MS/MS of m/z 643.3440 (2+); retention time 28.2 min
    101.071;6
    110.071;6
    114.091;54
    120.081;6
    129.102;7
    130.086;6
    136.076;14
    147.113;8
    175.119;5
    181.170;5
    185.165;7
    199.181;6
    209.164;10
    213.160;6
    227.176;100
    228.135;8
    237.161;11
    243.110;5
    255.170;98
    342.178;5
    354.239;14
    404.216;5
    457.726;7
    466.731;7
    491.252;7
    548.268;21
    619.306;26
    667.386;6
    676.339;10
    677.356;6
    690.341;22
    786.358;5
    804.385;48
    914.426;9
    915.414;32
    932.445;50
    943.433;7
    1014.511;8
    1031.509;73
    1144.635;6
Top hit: [Acetyl]-VLVQNAAGSQEK
Confidence: confident, 99%
Not ruled out: none in contention
Monoisotopic mass: 1284.6674 Da
Intensity explained: 87%
Backbone bonds with an ion: 9 of 11
Protein: Talin-1 (TLN1, Q9Y490)
Location: 2032-2043
Peak identities: 101.07: immonium Q, 114.09: a1+, 129.10: y1-H2O+, 130.09: y1-NH3+, 147.11: y1+, 185.17: int LV-CO, 213.16: int LV, 227.18: a2+, 228.14: int VQ, 237.16: b2-H2O+, 243.11: int QN, 255.17: b2+, 342.18: int VQN, 354.24: b3+, 404.22: y3+, 457.73: y9-H2O++, 466.73: y9++, 491.25: y4+, 548.27: y5+, 619.31: y6+, 667.39: b6+, 690.34: y7+, 804.39: y8+, 914.43: y9-H2O+, 915.41: y9-NH3+, 932.45: y9+, 1031.51: y10+

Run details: The sample is from Homo sapiens. Enzyme used for proteolysis: trypsin. The spectra were recorded with HCD fragmentation.